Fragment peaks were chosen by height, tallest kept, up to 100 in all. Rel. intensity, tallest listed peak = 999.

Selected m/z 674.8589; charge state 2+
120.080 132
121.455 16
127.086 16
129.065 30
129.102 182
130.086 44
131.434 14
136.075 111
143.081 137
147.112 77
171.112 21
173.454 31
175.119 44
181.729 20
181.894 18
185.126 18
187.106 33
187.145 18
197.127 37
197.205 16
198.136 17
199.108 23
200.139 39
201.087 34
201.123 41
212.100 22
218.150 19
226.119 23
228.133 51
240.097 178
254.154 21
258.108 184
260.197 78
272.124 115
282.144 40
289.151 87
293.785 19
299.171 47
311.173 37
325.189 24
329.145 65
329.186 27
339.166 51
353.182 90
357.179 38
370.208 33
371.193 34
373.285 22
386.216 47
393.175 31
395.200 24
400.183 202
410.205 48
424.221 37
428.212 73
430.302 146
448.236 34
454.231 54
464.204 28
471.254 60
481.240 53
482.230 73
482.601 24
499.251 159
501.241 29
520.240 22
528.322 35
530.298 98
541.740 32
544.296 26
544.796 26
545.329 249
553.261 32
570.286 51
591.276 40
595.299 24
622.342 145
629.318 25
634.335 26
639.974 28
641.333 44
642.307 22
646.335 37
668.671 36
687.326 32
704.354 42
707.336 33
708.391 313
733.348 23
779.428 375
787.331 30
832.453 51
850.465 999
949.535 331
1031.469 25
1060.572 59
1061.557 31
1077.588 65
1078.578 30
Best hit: AAEQVAAYN(+0.98)GILK
Confidence in the match: 0.99
Modifications: deamidation on N9
Molecular formula: C60H97N15O20
Monoisotopic mass: 1347.7034 Da
Share of listed intensity explained: 66%
Bonds covered: 11 of 12
Residues whose order the peaks leave open: none
Annotation:
147.11 → y1
260.20 → y2
373.29 → y3
430.30 → y4
545.33 → y5
708.39 → y6
779.43 → y7
850.47 → y8
949.54 → y9
1077.59 → y10
143.08 → b2
272.12 → b3
400.18 → b4
499.25 → b5
570.29 → b6
129.10 → y1-18
130.09 → y1-17
1060.57 → y10-17
481.24 → b5-18
553.26 → b6-17
471.25 → a5
171.11 → int. VA
200.14 → int. QV-28
201.09 → int. AE
228.13 → int. QV
240.10 → int. EQ-18
258.11 → int. EQ
299.17 → int. QVA
329.15 → int. AEQ
339.17 → int. EQV-18
357.18 → int. EQV
370.21 → int. QVAA
428.21 → int. AEQV
136.08 → imm Y

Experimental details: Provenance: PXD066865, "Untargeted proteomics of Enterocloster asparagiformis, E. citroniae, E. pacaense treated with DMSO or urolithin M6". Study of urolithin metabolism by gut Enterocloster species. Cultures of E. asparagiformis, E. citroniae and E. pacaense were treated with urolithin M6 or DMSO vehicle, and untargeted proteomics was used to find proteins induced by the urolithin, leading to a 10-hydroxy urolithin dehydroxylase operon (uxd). Sample conditions: material: cell lysate; treatment: vehicle (DMSO); time: 4 h. Cleaved with trypsin. Instrument used: Orbitrap Fusion.